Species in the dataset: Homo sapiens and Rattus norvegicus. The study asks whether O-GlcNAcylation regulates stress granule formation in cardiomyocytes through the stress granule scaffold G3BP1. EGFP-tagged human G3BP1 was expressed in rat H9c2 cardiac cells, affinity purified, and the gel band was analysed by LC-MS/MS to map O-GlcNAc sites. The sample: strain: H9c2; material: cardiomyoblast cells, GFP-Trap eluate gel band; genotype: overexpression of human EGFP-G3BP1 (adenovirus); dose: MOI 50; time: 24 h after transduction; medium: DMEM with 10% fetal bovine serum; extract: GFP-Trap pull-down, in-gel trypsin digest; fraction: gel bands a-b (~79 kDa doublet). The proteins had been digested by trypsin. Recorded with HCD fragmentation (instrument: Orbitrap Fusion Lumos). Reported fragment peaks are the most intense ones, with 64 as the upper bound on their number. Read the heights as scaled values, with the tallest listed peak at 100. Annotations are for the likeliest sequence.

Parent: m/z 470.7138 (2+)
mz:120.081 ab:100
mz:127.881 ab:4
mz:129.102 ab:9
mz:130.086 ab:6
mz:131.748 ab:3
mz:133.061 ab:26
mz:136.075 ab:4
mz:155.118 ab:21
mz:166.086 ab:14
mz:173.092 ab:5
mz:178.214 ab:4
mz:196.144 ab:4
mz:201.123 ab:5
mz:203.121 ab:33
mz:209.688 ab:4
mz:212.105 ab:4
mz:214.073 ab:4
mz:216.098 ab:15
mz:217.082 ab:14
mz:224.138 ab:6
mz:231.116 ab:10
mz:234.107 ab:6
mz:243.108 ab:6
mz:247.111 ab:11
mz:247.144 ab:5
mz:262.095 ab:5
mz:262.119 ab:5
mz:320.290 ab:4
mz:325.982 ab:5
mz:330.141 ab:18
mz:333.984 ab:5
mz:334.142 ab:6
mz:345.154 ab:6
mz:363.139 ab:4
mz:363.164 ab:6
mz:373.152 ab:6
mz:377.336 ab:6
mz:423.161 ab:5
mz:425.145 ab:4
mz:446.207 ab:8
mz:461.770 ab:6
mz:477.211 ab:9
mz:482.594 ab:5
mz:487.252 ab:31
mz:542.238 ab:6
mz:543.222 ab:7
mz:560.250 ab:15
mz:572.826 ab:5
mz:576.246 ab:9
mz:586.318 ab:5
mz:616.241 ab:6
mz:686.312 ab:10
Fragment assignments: y1 at 133.061; y2 at 234.107; b2 at 231.116; b4 at 446.207; b5 at 560.250; y2-H2O at 216.098; y2-NH3 at 217.082; y3-H2O at 363.164; y4-H2O at 477.211; b5-H2O at 542.238; b5-NH3 at 543.222; a2 at 203.121; int. QN at 243.108; int. NF at 262.119; int. SQN at 330.141; immonium F at 120.081
Proposed peptide: VMSQNFTN, 0.98
PTMs: none
Formula: C39H61N11O14S
Calculated monoisotopic mass: 939.4120 Da
Share of listed intensity explained: 53%
Cleavages seen: 5 of 7
Neutral mass: 939.413 Da
Cleavage: one end was not made by the enzyme
Order not shown by the fragments: V1-M2, S3-Q4